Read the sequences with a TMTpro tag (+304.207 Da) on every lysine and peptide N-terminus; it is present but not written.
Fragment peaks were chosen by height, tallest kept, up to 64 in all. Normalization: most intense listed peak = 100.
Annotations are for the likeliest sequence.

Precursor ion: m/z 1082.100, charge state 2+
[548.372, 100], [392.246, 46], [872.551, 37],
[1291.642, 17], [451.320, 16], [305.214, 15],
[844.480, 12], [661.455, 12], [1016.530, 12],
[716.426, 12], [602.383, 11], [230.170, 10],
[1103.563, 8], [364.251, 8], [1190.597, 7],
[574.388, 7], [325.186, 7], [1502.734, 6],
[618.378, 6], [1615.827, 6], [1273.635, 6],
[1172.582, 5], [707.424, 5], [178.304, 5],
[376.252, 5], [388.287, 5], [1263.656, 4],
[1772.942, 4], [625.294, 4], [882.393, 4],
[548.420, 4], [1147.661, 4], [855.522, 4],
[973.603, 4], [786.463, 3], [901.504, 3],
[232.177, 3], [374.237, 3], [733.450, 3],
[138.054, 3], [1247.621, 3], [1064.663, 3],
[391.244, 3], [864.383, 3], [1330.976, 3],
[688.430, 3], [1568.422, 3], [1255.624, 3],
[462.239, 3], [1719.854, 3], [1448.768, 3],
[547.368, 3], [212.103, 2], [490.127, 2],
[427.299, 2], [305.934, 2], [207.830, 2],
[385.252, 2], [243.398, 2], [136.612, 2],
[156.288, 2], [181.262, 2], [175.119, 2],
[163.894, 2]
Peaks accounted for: 451.320 is y1 +K | 548.372 is y2 +P | 661.455 is y3 +L | 872.551 is y5 +PN | 973.603 is y6 +T | 1147.661 is y8 +SS | 392.246 is b1 +S | 602.383 is b3 +PL | 716.426 is b4 +N | 844.480 is b5 +Q | 901.504 is b6 +G | 1016.530 is b7 +D | 1103.563 is b8 +S | 1190.597 is b9 +S | 1291.642 is b10 +T | 1502.734 is b12 +PN | 1615.827 is b13 +L | 855.522 is y5-NH3 | 1172.582 is b9-H2O | 1273.635 is b10-H2O | 364.251 is a1 | 574.388 is a3 | 688.430 is a4 | 212.103 is internal PN | 325.186 is internal PLN | 625.294 is internal PLNQGD | 305.214 is tag ion
Best candidate: SPLNQGDSSTPNLPK 0.99
Theoretical neutral mass: 2162.1828 Da | Cleavages seen: 12 of 14 | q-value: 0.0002 | Stretches of unproven order: P2-L3, P11-N12

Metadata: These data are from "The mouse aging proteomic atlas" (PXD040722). The origin of the sample is Mus musculus. Sample details: strain: C57BL/6J; genotype: wild type; mixed in run: ages 6, 15, 24 and 30 months. Enzyme: trypsin. The measurements were made on Orbitrap Fusion Lumos.